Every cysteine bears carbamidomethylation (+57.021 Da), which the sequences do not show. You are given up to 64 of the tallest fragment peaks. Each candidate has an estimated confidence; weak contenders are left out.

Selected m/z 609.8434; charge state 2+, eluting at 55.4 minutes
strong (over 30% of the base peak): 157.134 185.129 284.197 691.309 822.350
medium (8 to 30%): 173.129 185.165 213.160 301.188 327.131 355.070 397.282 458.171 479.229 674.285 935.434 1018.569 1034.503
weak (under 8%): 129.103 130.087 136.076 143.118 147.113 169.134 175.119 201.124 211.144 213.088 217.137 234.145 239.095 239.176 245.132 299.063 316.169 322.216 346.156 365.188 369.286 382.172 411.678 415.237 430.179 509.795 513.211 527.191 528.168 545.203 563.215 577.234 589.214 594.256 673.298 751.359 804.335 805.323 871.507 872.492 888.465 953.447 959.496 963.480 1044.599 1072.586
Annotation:
m/z 147.113: y1 +K
m/z 871.507: y8
m/z 1018.569: y9 +F
m/z 509.795: y9 2+
m/z 201.124: b2 +TV
m/z 888.465: b8
m/z 959.496: b9 +A
m/z 1072.586: b10 +I
m/z 129.103: y1-H2O
m/z 130.087: y1-NH3
m/z 173.129: a2
Putative peptide: TVFGTRPEAIK
ID confidence: 40%
Alternative assignments: another sequence or form (confidence 60%)
Neutral mass: 1217.672 Da

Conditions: The biological material was derived from Moorella thermoacetica ATCC 39073. Sample conditions: strain: ATCC 39073. Proteolytic enzyme: trypsin. The measurements used Orbitrap Fusion Lumos as the mass spectrometer and HCD for fragmentation.